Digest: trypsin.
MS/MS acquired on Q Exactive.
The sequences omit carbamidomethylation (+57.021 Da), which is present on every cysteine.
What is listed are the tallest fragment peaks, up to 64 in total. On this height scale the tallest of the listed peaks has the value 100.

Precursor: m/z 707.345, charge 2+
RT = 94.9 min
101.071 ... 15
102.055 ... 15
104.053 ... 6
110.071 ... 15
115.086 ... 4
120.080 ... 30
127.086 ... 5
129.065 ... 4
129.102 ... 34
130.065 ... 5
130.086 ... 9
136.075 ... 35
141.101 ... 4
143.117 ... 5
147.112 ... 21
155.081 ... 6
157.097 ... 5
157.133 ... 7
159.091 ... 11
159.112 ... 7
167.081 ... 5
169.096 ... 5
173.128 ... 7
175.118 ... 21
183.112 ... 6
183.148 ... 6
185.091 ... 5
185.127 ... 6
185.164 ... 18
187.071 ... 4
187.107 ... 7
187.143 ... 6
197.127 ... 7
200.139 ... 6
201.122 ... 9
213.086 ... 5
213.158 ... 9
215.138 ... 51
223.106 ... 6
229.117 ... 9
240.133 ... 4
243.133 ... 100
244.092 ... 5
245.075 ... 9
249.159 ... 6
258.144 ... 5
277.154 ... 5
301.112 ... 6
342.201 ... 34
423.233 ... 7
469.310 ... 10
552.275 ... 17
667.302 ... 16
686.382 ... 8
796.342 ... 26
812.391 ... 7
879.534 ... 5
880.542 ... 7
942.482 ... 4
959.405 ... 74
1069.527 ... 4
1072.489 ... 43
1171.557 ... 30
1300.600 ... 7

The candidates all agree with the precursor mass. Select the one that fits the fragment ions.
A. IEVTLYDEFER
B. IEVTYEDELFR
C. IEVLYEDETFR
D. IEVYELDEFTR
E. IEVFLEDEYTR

C = IEVLYEDETFR.

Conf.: 0.99
Matched peaks: 102.055 -> Imm-E, 120.080 -> Imm-F, 136.075 -> Imm-Y, 175.118 -> y1+, 185.164 -> internal-VL-CO, 201.122 -> internal-EV-CO, 213.158 -> internal-VL, 215.138 -> a2+, 229.117 -> internal-EV, 243.133 -> b2+, 245.075 -> internal-ED, 249.159 -> internal-LY-CO, 277.154 -> internal-LY, 342.201 -> b3+, 423.233 -> y3+, 552.275 -> y4+, 667.302 -> y5+, 796.342 -> y6+, 959.405 -> y7+, 1072.489 -> y8+, 1171.557 -> y9+, 1300.600 -> y10+